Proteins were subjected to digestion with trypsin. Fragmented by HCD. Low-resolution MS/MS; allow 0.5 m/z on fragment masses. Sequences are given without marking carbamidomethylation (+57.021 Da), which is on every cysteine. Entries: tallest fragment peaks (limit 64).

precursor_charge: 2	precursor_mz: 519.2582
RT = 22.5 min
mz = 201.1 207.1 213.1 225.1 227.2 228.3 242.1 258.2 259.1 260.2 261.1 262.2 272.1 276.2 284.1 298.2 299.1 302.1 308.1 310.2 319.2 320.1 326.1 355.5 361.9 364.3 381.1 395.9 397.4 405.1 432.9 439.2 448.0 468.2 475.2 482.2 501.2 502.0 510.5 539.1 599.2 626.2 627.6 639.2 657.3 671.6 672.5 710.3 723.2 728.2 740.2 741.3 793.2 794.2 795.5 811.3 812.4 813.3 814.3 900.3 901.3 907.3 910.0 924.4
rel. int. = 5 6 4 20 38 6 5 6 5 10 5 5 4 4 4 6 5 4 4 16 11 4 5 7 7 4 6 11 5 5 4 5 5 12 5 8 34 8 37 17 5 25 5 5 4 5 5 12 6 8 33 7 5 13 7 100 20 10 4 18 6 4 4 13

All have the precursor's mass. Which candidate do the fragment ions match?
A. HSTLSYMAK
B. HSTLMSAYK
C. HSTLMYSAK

Choice B (HSTLMSAYK).

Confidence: 99%
Assigned peaks: 207.1 b2-H2O; 225.1 b2; 298.2 a3; 308.1 b3-H2O; 310.2 y2; 326.1 b3; 381.1 y3; 439.2 b4; 468.2 y4; 510.5 p-H2O++; 599.2 y5; 639.2 b6-H2O; 657.3 b6; 710.3 b7-H2O; 728.2 b7; 900.3 y8; 901.3 y8 isotope